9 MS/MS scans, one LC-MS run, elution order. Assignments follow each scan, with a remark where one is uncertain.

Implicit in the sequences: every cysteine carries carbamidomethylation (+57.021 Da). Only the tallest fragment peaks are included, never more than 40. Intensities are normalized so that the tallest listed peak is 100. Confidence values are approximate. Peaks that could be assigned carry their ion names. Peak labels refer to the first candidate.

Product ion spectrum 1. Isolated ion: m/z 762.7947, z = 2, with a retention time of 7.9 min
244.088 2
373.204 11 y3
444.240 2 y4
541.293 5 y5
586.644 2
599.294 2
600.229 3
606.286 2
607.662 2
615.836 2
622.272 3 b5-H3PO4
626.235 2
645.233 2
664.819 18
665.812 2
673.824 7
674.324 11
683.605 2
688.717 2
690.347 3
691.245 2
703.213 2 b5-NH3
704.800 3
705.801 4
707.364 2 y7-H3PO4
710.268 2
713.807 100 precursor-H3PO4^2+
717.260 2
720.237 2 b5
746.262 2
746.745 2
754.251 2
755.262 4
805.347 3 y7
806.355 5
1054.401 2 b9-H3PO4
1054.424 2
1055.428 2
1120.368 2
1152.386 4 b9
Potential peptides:
1) TKS(+79.97)RS(+79.97)PS(+79.97)PAPEK, long shot
2) T(+79.97)KSRS(+79.97)PS(+79.97)PAPEK, long shot
3) T(+79.97)KS(+79.97)RSPS(+79.97)PAPEK, long shot

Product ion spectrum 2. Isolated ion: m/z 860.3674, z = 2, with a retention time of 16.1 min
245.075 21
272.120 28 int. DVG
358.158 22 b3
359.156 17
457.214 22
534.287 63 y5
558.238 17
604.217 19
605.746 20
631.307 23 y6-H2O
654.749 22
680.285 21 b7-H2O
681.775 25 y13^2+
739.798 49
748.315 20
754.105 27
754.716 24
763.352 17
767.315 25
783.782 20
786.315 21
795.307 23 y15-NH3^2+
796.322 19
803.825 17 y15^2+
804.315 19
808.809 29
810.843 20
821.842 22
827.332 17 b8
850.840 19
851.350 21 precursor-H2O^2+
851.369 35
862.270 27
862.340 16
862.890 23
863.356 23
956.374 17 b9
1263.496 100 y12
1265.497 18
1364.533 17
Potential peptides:
1) IEDVGS(-18.01)DEEDDSGKDK, long shot
2) IEDVGSD(-18.01)EEDDSGKDK, long shot

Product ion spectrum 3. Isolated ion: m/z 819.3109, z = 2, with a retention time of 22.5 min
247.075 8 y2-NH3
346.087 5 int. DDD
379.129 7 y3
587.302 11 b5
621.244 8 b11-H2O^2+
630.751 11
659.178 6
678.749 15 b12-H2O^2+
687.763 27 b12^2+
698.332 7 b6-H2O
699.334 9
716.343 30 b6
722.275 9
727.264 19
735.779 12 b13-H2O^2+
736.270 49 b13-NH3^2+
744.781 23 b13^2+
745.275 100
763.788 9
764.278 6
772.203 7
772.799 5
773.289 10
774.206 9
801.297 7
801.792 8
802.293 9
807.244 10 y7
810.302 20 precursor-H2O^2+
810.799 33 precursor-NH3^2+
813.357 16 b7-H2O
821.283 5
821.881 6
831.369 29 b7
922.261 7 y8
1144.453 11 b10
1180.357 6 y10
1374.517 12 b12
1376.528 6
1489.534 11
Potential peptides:
1) ESLKEEDES(-18.01)DDDNM, toss-up
2) ESLKEEDESD(-18.01)DDNM, long shot
3) ESLKEEDE(-18.01)SDDDNM, long shot

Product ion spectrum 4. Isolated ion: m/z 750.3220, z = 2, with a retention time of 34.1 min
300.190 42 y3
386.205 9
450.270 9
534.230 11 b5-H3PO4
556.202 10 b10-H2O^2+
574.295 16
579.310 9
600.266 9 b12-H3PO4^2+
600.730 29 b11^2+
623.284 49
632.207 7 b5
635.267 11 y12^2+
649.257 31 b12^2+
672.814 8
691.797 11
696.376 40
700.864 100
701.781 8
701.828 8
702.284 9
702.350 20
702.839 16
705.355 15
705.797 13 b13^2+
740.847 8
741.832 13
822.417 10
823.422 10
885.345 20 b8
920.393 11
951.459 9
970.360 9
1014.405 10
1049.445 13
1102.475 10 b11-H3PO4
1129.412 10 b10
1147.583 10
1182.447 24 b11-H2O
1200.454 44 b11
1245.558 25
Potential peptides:
1) ETPHS(+79.97)PGVEDAPIA, very likely
2) ET(+79.97)PHSPGVEDAPIA, long shot

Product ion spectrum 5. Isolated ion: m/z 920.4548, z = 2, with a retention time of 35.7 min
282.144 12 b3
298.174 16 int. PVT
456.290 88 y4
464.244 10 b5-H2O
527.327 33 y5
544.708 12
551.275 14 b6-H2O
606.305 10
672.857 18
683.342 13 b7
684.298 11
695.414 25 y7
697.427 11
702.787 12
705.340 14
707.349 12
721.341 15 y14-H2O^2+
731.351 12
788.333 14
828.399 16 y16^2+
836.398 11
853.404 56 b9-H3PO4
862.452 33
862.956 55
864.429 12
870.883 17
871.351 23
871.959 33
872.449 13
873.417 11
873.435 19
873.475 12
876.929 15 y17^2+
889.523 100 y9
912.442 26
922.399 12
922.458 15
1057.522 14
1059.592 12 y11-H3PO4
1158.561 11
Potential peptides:
1) SPPVTSNTS(+79.97)PPPAAPLAR, likely
2) SPPVTSNT(+79.97)SPPPAAPLAR, long shot

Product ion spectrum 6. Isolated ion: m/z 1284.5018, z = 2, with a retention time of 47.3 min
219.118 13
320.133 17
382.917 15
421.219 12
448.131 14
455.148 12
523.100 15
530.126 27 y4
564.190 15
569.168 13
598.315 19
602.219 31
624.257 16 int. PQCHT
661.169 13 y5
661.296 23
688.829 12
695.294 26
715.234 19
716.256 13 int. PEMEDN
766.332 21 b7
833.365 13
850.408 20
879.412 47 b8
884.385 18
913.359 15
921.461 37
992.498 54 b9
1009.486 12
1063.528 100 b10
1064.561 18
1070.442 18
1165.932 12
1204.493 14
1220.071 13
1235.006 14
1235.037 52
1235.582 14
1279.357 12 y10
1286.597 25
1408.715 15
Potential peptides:
1) AAPQCHTLLAPEMEDNEMSCS(+79.97)P, toss-up
2) AAPQCHTLLAPEMEDNEMS(+79.97)CSP, toss-up

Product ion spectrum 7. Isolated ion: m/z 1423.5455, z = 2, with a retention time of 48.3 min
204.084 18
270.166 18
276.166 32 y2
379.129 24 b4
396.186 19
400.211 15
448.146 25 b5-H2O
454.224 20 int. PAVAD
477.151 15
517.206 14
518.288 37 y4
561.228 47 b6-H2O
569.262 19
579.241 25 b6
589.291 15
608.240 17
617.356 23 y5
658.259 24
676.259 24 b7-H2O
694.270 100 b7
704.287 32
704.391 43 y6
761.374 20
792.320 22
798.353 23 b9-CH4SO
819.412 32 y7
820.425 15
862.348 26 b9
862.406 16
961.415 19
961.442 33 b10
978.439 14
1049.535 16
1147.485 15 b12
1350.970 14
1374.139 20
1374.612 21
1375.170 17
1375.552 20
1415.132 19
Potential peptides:
1) SGSM(+15.99)SLDPAVADGS(+79.97)ESET(+79.97)EDSVLETR at M+1, long shot
2) SGSM(+15.99)SLDPAVADGSES(+79.97)ET(+79.97)EDSVLETR at M+1, long shot
3) SGSM(+15.99)SLDPAVADGS(+79.97)ES(+79.97)ETEDSVLETR at M+1, long shot

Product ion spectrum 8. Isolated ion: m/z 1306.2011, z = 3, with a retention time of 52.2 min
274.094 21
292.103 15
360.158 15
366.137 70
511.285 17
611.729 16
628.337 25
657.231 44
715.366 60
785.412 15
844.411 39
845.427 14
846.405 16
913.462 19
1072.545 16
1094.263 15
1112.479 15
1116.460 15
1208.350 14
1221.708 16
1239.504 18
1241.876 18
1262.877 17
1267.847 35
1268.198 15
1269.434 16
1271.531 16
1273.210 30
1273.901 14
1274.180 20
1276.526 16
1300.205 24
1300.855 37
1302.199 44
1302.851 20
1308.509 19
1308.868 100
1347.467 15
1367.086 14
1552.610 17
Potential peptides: unknown

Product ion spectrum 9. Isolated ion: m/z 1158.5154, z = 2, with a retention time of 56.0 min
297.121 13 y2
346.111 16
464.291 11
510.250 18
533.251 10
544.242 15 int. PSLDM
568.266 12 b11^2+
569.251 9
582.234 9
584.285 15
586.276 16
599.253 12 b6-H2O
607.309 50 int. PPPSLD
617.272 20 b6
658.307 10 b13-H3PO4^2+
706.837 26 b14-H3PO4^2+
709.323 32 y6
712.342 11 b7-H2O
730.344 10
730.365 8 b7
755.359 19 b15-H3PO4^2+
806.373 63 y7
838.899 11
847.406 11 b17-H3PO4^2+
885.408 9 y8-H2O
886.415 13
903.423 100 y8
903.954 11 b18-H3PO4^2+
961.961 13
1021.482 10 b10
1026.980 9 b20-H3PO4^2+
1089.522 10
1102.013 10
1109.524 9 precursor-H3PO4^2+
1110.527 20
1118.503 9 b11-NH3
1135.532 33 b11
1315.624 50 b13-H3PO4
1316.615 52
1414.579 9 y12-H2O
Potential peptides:
1) GLGCQTLGPHNPT(+79.97)PPPSLDMF, near certain

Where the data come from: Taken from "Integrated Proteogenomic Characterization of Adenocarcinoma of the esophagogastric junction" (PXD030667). The sample originates from Homo sapiens. enzyme=trypsin. Mass spectrometer: autoflex.